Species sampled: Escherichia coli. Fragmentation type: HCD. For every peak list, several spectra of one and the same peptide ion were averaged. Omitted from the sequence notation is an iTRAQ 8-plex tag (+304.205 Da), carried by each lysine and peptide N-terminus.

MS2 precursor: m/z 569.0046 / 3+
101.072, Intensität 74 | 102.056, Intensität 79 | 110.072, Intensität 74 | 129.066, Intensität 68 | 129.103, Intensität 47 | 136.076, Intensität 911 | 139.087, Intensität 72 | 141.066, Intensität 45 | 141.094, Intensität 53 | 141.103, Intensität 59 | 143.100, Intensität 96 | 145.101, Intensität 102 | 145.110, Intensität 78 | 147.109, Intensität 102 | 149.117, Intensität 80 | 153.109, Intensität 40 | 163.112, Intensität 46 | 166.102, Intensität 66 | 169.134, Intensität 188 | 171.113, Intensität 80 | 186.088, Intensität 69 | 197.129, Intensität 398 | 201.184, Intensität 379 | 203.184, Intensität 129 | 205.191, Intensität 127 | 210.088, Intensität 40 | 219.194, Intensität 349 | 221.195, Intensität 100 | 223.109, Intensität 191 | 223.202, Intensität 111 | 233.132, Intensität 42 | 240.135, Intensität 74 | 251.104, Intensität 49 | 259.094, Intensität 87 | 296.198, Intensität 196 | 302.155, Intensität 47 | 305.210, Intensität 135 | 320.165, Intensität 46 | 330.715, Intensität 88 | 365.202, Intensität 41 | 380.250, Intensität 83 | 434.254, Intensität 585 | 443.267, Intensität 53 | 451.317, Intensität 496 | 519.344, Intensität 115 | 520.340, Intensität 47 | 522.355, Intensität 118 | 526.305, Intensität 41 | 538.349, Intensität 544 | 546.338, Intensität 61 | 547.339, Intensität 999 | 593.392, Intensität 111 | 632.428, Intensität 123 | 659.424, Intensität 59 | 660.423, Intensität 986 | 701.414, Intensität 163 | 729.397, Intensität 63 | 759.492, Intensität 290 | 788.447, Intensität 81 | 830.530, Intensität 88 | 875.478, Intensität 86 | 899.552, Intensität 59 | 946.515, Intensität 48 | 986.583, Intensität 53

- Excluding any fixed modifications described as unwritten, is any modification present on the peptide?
  No reportable modification.

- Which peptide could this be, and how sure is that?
  ELIVASSYSK
Match probability: 0.99

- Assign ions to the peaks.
  immonium E 102.06 | immonium Y 136.08 | VA internal 171.11 | SY-CO internal 223.11 | SY internal 251.10 | whole tag 305.21 | b1 434.25 | y1 451.32 | a2 519.34 | y2-H2O 520.34 | y2 538.35 | b2 547.34 | a3 632.43 | b3 660.42 | y3 701.41 | b4 759.49 | y4 788.45 | b5 830.53 | y5 875.48 | b6-H2O 899.55 | y6 946.52 | b7-H2O 986.58

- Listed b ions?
  b1, b2, b3, b4 and b5.